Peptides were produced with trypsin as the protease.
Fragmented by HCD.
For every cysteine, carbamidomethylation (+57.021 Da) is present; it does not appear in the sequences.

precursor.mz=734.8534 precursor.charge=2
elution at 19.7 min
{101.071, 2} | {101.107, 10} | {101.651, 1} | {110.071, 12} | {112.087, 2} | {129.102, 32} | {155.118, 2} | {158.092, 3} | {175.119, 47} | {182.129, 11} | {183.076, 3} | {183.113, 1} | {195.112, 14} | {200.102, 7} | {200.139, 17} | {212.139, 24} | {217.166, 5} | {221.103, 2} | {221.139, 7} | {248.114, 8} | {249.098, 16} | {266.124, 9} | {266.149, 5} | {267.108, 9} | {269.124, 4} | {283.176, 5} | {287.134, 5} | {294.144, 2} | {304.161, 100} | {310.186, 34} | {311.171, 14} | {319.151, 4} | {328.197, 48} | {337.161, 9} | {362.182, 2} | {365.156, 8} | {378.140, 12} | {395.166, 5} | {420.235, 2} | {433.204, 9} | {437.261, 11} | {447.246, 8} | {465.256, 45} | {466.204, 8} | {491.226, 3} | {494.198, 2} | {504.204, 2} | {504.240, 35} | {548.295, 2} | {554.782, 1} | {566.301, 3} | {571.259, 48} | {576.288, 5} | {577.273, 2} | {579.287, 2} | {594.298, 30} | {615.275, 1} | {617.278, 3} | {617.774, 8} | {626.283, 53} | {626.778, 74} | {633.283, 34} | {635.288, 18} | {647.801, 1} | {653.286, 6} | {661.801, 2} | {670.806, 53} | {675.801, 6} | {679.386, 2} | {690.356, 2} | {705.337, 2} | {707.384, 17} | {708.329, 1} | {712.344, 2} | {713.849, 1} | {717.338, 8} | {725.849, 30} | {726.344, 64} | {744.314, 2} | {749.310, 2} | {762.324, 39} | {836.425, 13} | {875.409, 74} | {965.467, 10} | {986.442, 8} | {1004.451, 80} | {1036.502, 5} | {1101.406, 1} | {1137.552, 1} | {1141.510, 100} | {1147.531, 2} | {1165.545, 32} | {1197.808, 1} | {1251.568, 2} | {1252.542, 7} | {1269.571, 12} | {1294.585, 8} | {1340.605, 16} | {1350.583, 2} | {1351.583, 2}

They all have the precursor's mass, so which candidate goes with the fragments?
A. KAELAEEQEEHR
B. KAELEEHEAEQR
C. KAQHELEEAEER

C

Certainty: very high
Peak labels: 175.119 y1+; 304.161 y2+; 433.204 y3+; 504.240 y4+; 633.283 y5+; 762.324 y6+; 875.409 y7+; 1004.451 y8+; 1141.510 y9+; 571.259 y9++; 1269.571 y10+; 635.288 y10++; 1340.605 y11+; 670.806 y11++; 200.139 b2+; 328.197 b3+; 465.256 b4+; 594.298 b5+; 707.384 b6+; 836.425 b7+; 965.467 b8+; 1036.502 b9+; 1165.545 b10+; 1294.585 b11+; 647.801 b11++; 158.092 y1-NH3+; 287.134 y2-NH3+; 615.275 y5-H2O+; 744.314 y6-H2O+; 986.442 y8-H2O+; 1251.568 y10-H2O+; 1252.542 y10-NH3+; 626.283 y10-H2O++; 626.778 y10-NH3++; 661.801 y11-H2O++; 182.129 b2-H2O+; 183.113 b2-NH3+; 310.186 b3-H2O+; 311.171 b3-NH3+; 447.246 b4-H2O+; 576.288 b5-H2O+; 577.273 b5-NH3+; 690.356 b6-NH3+; 1147.531 b10-H2O+; 101.107 a1+; 437.261 a4+; 566.301 a5+; 679.386 a6+; 1137.552 a10+; 725.849 p-H2O++; 726.344 p-NH3++; 200.102 internal AQ; 249.098 internal HE-H2O; 266.124 internal QH; 267.108 internal HE; 337.161 internal AQH; 395.166 internal QHE; 466.204 internal AQHE; 101.071 immonium Q; 110.071 immonium H; 112.087 immonium R-NH3